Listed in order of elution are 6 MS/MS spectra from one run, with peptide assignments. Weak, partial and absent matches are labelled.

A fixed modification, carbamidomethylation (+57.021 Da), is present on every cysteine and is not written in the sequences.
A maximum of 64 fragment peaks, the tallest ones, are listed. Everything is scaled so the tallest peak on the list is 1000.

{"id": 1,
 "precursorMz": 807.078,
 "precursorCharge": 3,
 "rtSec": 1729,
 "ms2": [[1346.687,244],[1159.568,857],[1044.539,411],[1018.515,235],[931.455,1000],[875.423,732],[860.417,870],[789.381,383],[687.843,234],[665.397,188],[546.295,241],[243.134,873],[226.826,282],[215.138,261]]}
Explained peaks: y4 at 546.295, y6 at 789.381, y7 at 860.417, y8 at 931.455, y9 at 1044.539, y10 at 1159.568, y15++ at 875.423, b2 at 243.134, b12++ at 687.843, a2 at 215.138
What it could be:
1) LEANKIGFEEKDIAANEENRK at M+1 (90%)

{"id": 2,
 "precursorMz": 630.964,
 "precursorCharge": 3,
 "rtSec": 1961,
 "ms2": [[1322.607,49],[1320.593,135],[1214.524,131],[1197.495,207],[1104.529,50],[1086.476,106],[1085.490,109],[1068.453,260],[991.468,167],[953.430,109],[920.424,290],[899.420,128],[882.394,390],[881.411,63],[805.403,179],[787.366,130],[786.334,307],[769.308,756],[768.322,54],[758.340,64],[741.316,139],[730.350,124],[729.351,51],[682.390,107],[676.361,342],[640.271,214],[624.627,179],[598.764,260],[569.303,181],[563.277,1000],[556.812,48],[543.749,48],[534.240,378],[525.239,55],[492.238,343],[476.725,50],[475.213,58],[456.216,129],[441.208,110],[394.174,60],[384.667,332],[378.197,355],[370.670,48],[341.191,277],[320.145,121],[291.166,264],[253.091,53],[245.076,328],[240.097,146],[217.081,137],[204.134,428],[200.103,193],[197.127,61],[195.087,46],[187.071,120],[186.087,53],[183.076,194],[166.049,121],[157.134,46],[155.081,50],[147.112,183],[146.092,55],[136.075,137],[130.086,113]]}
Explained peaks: y1 at 147.112, y2 at 204.134, y3 at 291.166, y4 at 378.197, y5 at 492.238, y6 at 563.277, y7 at 676.361, y8 at 805.403, y9 at 920.424, y10 at 991.468, y16++ at 881.411, b6 at 786.334, b7 at 899.420, b9 at 1085.490, b10 at 1214.524, y1-NH3 at 130.086, y5-NH3 at 475.213, b2-NH3 at 240.097, b4-NH3 at 525.239, b5-NH3 at 640.271, b5-H2O++ at 320.145, b6-H2O at 768.322, b6-NH3 at 769.308, b6-H2O++ at 384.667, b7-NH3 at 882.394, b7-H2O++ at 441.208, b8-NH3 at 953.430, b8-H2O++ at 476.725, b9-NH3 at 1068.453, b9-H2O++ at 534.240, b10-NH3 at 1197.495, b10-H2O++ at 598.764, a6 at 758.340, precursor-H2O+++ at 624.627, internal-AN at 186.087, internal-AD at 187.071, internal-DE-CO at 217.081, internal-DE at 245.076
What it could be:
1) QQERDELADEIANSSGK at M+1 (90%)

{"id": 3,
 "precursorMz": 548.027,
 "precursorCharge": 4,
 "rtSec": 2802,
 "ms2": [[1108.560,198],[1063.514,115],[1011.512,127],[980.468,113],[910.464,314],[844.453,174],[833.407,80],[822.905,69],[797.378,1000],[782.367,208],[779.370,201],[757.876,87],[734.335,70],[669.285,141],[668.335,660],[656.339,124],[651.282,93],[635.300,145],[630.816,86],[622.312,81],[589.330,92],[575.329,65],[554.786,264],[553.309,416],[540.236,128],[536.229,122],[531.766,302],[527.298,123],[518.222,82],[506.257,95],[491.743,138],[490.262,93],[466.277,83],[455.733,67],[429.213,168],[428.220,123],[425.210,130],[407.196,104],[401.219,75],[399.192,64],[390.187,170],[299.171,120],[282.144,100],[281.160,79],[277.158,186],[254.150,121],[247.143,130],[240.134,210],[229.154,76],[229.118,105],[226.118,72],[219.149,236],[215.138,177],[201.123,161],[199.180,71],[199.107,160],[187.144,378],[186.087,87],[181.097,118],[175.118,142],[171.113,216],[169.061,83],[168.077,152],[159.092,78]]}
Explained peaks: y3 at 466.277, y4 at 553.309, y4++ at 277.158, y5 at 668.335, y6 at 797.378, y6++ at 399.192, y7 at 910.464, y7++ at 455.733, y8 at 1011.512, y8++ at 506.257, y9 at 1108.560, y9++ at 554.786, y12++ at 757.876, b2 at 186.087, b3 at 299.171, y6-H2O at 779.370, y6-H2O++ at 390.187, b2-H2O at 168.077, b2-NH3 at 169.061, b3-H2O at 281.160, b3-NH3 at 282.144, b4-NH3 at 429.213, b5-H2O at 527.298, b6-H2O at 656.339, b9-NH3 at 1063.514, b9-H2O++ at 531.766, b11-H2O++ at 630.816, internal-GI at 171.113, internal-PT-H2O at 181.097, internal-TI-CO at 187.144, internal-PT at 199.107, internal-VE-CO at 201.123, internal-TI at 215.138, internal-FV-CO at 219.149, internal-VE at 229.118, internal-FV at 247.143
What it could be:
1) QGIFVEKYDPTIEDSYRK at M+1 (90%)

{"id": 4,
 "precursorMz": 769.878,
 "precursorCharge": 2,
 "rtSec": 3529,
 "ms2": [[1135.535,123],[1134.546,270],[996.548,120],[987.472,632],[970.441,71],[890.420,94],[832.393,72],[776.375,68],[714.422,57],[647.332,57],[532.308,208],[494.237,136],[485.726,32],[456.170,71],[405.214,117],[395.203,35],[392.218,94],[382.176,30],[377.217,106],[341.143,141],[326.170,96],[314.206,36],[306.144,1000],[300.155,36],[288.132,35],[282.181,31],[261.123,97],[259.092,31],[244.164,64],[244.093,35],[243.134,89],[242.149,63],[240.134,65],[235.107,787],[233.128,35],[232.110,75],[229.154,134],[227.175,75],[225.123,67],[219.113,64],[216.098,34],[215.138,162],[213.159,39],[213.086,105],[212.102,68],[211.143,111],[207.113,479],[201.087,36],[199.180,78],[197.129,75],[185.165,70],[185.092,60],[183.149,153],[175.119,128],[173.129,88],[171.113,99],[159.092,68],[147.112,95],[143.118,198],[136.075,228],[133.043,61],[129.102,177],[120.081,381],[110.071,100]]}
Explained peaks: y1 at 147.112, y5 at 532.308, y6 at 647.332, y7 at 776.375, y8 at 890.420, y9 at 987.472, y9++ at 494.237, y10 at 1134.546, b2 at 235.107, b3 at 306.144, b4 at 405.214, y1-H2O at 129.102, y9-NH3 at 970.441, y9-NH3++ at 485.726, b3-H2O at 288.132, a2 at 207.113, a4 at 377.217, internal-AV-CO at 143.118, internal-AV at 171.113, internal-PN at 212.102, internal-NE-CO at 216.098, internal-FA at 219.113, internal-LQ at 242.149, internal-NE at 244.093, internal-PNE at 341.143, internal-PNED at 456.170, Imm-F at 120.081
What it could be:
1) SFAVFPNEDGSLQK (99%)

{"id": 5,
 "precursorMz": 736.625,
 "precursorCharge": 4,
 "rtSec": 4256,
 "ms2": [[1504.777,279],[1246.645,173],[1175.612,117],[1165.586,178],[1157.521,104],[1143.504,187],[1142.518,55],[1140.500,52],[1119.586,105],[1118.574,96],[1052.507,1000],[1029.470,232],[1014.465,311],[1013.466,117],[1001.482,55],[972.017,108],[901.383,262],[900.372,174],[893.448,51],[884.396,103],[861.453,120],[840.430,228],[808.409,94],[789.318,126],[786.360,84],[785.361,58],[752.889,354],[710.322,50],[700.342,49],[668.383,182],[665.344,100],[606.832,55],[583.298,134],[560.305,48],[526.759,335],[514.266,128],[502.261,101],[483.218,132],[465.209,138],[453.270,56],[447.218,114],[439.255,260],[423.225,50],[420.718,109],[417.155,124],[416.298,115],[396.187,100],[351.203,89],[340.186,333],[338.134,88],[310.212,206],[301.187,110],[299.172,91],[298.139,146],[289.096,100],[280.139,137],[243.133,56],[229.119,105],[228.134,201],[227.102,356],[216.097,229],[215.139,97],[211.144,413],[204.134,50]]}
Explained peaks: y3 at 416.298, y5 at 668.383, y7 at 840.430, y7++ at 420.718, y9 at 1052.507, y9++ at 526.759, y10 at 1165.586, y10++ at 583.298, y13 at 1504.777, y13++ at 752.889, y13+++ at 502.261, y17++ at 972.017, b7 at 789.318, b9 at 1001.482, y14-H2O++ at 808.409, b8-H2O at 884.396, internal-IVP at 310.212, internal-PEI at 340.186, internal-CQQ at 417.155, internal-PIVE at 439.255, internal-PEIL at 453.270, internal-PIVEPE at 665.344
What it could be:
1) SICQQN(+0.98)GIVPIVEPEILPDGDHDLKR (65%)
2) SICQQ(+0.98)NGIVPIVEPEILPDGDHDLKR (10%)
3) SICQ(+0.98)QNGIVPIVEPEILPDGDHDLKR (10%)
Same sequence; the site is what is uncertain.

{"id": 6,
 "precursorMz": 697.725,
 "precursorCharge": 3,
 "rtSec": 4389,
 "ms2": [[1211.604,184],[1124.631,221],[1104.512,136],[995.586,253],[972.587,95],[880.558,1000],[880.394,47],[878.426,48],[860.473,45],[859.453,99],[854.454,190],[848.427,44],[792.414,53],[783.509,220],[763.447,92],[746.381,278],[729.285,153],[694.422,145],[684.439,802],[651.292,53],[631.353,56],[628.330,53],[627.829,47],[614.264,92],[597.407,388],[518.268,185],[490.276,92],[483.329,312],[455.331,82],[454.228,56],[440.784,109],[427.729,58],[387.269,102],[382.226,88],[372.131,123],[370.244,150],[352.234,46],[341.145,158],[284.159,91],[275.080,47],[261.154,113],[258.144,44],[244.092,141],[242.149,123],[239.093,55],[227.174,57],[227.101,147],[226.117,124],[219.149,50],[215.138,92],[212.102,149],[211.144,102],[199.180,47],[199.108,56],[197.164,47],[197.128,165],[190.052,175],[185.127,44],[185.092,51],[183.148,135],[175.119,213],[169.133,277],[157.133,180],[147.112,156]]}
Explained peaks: y1 at 175.119, y3 at 387.269, y5 at 597.407, y6 at 684.439, y7 at 783.509, y8 at 880.558, y8++ at 440.784, y9 at 995.586, y10 at 1124.631, b3 at 370.244, b4 at 483.329, b6 at 694.422, b7 at 854.454, b7++ at 427.729, b10 at 1211.604, b3-H2O at 352.234, a4 at 455.331, internal-PV-CO at 169.133, internal-LP-CO at 183.148, internal-SP at 185.092, internal-PV at 197.128, internal-LP at 211.144, internal-PN at 212.102, internal-LQ at 242.149, internal-NC at 275.080, internal-PVS at 284.159, internal-PNC at 372.131, internal-PNCIED at 729.285
What it could be:
1) KLQLPNCIEDPVSPIVLR (99%)

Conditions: The biological source of the sample is Homo sapiens. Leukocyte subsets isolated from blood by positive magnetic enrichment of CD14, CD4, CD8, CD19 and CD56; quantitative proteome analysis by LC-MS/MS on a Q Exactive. Sample conditions: clinical group: rheumatoid arthritis; material: CD14+ monocytes; treatment: tocilizumab; time: 4 months; method: LC-MS/MS Q Exactive. The spectra were recorded with HCD fragmentation.